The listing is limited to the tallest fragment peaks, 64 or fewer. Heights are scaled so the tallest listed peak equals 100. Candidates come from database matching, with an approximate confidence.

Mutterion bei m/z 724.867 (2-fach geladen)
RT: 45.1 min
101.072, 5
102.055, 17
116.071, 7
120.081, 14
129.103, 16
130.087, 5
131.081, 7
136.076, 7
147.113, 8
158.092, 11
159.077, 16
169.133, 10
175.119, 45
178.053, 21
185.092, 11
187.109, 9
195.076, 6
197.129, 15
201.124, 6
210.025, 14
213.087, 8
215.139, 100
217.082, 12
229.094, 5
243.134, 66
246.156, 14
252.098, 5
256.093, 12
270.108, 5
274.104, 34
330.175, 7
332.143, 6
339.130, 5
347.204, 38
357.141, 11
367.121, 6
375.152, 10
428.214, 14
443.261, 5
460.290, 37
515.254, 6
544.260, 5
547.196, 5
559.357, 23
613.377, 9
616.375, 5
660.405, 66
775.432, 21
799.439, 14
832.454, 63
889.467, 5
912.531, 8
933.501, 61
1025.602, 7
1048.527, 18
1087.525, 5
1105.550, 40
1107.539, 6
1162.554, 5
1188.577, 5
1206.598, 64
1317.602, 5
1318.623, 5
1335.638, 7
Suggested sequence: IETGDTGDTVITAR 99%
PTMs: none | Molecular formula: C59H101N17O25 | Explained intensity: 73% | Bonds covered: 13 of 13 | Observed mass: 1447.719 Da | Order taken from the database: none
Annotation: {"a2": 215.14, "b2": 243.13, "y6": 660.41, "y12": 1206.60, "y8": 832.45, "y9": 933.50, "y1": 175.12, "y11": 1105.55, "y3": 347.20, "y4": 460.29, "internal TGD": 274.10, "y5": 559.36, "y7": 775.43, "y10": 1048.53, "immonium E": 102.06, "internal TG": 159.08, "y2": 246.16, "internal TGD-18": 256.09, "internal DT": 217.08, "y1-17": 158.09, "internal TGDT": 375.15, "internal TG-28": 131.08, "y3-17": 330.18, "y13": 1335.64, "internal TV": 201.12, "y12-18": 1188.58, "y4-17": 443.26, "y13-17": 1318.62}

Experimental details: In terms of species, the sample is from Mycolicibacterium smegmatis MC2 155. Sample details: strain: MC2155; treatment: anti-FLAG co-immunoprecipitation. Proteins were cut into peptides with trypsin. Spectra were acquired on Q Exactive.